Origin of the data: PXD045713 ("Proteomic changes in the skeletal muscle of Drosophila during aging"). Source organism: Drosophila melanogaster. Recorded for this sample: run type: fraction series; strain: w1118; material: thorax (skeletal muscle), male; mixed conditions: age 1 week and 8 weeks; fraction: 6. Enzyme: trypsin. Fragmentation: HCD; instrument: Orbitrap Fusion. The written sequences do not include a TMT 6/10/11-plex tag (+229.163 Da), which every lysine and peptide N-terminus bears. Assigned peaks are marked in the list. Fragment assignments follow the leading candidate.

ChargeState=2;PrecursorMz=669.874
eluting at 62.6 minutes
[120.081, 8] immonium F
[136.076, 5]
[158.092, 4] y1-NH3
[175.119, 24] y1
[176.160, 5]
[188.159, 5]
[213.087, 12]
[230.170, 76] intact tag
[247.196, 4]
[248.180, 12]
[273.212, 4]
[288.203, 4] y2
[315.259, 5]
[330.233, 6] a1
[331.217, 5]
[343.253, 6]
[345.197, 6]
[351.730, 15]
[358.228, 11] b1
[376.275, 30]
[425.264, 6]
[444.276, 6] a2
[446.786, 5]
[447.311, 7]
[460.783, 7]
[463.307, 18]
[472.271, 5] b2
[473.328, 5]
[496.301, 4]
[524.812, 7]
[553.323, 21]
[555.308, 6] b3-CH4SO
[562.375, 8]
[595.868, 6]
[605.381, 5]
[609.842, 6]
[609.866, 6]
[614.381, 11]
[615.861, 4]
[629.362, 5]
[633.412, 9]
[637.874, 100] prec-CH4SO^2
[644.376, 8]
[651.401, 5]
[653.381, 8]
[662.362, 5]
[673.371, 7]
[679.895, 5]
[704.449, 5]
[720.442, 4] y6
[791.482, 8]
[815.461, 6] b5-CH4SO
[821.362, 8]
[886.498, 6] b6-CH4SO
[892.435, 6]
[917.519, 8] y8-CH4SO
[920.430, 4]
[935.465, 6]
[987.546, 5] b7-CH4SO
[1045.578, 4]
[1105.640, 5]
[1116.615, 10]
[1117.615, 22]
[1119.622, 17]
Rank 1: QNM(ox)IFATIR - 90%
Modified residues: oxidation on M3
Molecular formula: C56[13C]4H100N15[15N]O16S
Protein match: Short stop, isoform H (shot, A1Z9J3)
Residues: 962-970
Precursor neutral mass: 1337.733 Da
Residues whose order the peaks leave open: I4-T7